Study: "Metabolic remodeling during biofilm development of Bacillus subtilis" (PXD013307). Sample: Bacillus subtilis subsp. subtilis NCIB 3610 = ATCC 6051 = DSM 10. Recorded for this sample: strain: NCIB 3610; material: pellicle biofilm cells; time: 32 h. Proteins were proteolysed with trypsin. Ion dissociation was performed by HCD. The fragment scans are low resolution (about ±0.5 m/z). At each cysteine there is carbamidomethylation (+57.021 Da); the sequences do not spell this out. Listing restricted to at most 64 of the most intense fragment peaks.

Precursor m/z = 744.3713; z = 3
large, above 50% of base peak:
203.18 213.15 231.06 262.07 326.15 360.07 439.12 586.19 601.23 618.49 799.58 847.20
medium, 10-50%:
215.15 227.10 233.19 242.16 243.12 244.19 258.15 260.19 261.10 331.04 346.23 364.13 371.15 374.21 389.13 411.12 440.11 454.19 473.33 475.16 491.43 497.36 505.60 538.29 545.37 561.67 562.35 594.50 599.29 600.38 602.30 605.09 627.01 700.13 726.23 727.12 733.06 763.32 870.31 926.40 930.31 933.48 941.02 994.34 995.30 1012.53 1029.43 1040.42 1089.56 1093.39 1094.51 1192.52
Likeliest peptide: VMELQPDLIVVM[+15.9949]NEENVDK (confidence 0.99)
Cleavages seen: 10 of 18
Measured neutral mass: 2230.092 Da
Residues the ladder does not order: V1-M2, L4-Q5, P6-L8, N13-E15, N16-V17, D18-K19
Fragment matches: 231.06 b2, 262.07 y2, 360.07 b3, 475.16 y4, 601.23 b5, 847.20 y7, 926.40 b8, 994.34 y8, 995.30 y8 13C, 1093.39 y9, 1094.51 y9 13C, 1192.52 y10